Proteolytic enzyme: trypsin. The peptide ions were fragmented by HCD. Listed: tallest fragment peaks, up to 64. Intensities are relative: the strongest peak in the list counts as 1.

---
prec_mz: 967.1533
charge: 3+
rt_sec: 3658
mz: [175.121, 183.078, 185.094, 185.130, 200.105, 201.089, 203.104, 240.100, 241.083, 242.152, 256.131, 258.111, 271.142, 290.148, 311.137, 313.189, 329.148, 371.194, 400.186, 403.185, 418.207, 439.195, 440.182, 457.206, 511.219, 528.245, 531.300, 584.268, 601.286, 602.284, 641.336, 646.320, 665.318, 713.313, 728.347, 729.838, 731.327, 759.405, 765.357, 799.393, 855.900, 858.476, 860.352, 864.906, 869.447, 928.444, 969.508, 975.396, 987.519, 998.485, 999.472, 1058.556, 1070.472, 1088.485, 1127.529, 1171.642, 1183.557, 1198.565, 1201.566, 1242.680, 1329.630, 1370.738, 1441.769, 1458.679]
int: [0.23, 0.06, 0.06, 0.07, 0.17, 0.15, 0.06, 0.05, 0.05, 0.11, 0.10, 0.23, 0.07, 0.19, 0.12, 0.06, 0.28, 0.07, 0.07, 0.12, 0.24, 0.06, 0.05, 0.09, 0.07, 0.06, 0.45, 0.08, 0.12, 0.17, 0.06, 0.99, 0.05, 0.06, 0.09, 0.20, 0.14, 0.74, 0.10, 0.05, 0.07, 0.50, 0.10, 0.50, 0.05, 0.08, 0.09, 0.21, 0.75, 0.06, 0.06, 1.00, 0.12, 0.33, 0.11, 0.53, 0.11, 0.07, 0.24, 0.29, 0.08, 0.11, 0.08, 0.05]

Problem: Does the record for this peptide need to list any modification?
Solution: No modifications to list.

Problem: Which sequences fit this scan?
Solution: TTAEQAEEDLLQEAQALAEVLDLQDR, probability 99%

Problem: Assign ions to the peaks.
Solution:
1058.556 y9
646.320 y5
987.519 y8
759.405 y6
1171.642 y10
858.476 y7
1088.485 b10
1242.680 y11
329.148 internal AEQ
418.207 y3
1201.566 b11
258.111 internal EQ
175.121 y1
975.396 b9
290.148 y2
602.284 b6
200.105 internal QA
201.089 internal AE
731.327 b7
403.185 b4
311.137 internal AEQ-H2O
1070.472 b10-H2O
1183.557 b11-H2O
1370.738 y12
242.152 internal LQ
256.131 b3-H2O
457.206 internal QEAQ
969.508 y8-H2O
584.268 b6-H2O
1441.769 y13
1329.630 b12
400.186 internal AEQA
185.130 internal AL
271.142 internal AQA
371.194 internal LQE
713.313 b7-H2O
313.189 internal QAL
185.094 b2-H2O
183.078 internal AE-H2O
203.104 b2
240.100 internal EQ-H2O
1458.679 b13

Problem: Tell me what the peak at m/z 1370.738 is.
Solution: The peak at m/z 1370.738 is assigned to y12, which represents the last 12 residues (QALAEVLDLQDR), charge 1+.